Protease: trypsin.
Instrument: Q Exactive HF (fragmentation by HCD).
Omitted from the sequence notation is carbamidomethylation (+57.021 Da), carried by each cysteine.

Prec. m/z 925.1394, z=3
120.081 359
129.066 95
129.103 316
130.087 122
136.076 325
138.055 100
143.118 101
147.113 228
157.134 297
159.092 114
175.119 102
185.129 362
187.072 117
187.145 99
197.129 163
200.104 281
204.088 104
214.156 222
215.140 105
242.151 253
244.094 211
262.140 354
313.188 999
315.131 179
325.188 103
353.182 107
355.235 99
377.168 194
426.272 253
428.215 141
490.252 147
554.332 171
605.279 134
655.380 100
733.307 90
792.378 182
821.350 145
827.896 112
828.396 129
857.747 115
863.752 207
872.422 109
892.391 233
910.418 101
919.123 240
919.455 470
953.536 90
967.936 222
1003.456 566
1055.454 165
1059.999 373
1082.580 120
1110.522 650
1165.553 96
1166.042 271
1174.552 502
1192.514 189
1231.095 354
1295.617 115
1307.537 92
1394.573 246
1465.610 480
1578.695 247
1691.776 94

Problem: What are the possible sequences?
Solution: IAQLQTLADQLIASDHYATDDIDDK (secure, 99%)

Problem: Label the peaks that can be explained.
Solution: y1-H2O+ (129.10) | y1-NH3+ (130.09) | imm Y (136.08) | y1+ (147.11) | a2+ (157.13) | b2+ (185.13) | internal-AD (187.07) | internal-TL-CO (187.15) | internal-TL-H2O (197.13) | internal-AQ (200.10) | internal-QL-CO (214.16) | internal-TL (215.14) | internal-QL (242.15) | internal-DQ (244.09) | y2+ (262.14) | b3+ (313.19) | internal-ADQ (315.13) | internal-QLI (355.24) | y3+ (377.17) | b4+ (426.27) | internal-LADQ (428.22) | y4+ (490.25) | b5+ (554.33) | y5+ (605.28) | b6+ (655.38) | y13++ (733.31) | y7+ (821.35) | y23+++ (863.75) | y8+ (892.39) | y16++ (910.42) | p-H2O+++ (919.12) | p-NH3+++ (919.46) | y17++ (967.94) | y18++ (1003.46) | y9+ (1055.45) | y19++ (1060.00) | b10+ (1082.58) | y20++ (1110.52) | y21-H2O++ (1165.55) | y21-NH3++ (1166.04) | y21++ (1174.55) | y10+ (1192.51) | y22++ (1231.10) | y11+ (1307.54) | y12+ (1394.57) | y13+ (1465.61) | y14+ (1578.70) | y15+ (1691.78)